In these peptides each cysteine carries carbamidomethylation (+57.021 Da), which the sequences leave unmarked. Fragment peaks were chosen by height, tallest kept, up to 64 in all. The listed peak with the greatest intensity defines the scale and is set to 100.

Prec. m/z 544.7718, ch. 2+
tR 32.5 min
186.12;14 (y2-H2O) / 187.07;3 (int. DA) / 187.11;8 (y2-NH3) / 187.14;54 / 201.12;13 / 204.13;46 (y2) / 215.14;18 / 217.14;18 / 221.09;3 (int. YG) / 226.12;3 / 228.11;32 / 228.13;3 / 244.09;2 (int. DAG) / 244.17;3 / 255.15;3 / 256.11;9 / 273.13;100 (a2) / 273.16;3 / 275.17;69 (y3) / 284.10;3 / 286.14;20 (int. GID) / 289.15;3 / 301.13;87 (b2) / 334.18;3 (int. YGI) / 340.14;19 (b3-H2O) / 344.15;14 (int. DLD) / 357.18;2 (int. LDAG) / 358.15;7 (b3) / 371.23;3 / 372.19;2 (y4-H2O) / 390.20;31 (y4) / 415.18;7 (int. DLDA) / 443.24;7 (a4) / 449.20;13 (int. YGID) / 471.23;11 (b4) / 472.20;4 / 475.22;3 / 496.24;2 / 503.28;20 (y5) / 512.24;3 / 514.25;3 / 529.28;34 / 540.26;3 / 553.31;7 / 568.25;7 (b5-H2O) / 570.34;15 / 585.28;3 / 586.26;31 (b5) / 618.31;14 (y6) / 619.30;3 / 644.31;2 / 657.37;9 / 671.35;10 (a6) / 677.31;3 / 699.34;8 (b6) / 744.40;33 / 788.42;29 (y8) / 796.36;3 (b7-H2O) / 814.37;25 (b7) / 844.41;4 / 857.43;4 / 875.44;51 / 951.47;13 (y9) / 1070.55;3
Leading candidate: HYGIDLDAGK
Confidence: firm, 99%
PTMs: none; Chemical formula: C48H73N13O16; Calculated monoisotopic mass: 1087.5298 Da; Mass error: -0.7 ppm

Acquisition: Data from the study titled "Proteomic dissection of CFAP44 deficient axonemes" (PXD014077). The sample was prepared from Leishmania mexicana MHOM/GT/2001/U1103. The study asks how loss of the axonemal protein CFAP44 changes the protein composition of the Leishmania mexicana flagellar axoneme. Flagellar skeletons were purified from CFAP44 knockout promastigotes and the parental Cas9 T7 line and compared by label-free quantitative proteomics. Protease used: trypsin. MS instrument: Q Exactive | fragmentation: HCD.